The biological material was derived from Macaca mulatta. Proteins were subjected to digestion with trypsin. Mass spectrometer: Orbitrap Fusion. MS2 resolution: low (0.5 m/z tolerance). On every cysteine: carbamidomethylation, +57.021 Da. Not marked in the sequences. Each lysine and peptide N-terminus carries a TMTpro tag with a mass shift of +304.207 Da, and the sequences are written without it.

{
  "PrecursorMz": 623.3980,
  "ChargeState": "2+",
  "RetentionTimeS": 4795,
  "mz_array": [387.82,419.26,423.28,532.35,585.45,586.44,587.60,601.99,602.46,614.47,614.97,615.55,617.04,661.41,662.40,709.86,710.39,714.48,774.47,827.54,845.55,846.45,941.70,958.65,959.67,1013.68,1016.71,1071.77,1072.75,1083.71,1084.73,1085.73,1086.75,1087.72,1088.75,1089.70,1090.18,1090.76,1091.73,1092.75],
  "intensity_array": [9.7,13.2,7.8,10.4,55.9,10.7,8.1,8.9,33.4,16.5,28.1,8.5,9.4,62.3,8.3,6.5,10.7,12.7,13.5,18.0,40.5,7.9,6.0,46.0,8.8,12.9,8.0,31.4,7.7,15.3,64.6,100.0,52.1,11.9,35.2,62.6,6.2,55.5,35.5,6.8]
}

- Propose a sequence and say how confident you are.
  NIELAIIR 0.99

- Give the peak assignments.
  585.45  y_5
714.48  y_6 +E
419.26  b_1 +N
532.35  b_2 +I
661.41  b_3 +E
774.47  b_4 +L
845.55  b_5 +A
958.65  b_6 +I
1071.77  b_7 +I
941.70  b_6-17
827.54  y_7 or b_5-18
614.47  precursor-18^2+
586.44  y_5 13C
662.40  b_3 13C
846.45  b_5 13C
959.67  b_6 13C
1072.75  b_7 13C

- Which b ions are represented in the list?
  b1, b2, b3, b4, b5, b6 and b7.

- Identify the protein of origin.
  Proteasome subunit alpha type (EGK_09595, G7NKI2), residues 213 to 220 (not unique: other genes encoding it, 1).

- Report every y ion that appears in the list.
  y5 and y6.

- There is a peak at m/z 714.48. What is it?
  The signal at m/z 714.48 is annotated y_6: the last 6 residues (ELAIIR), charge 1+.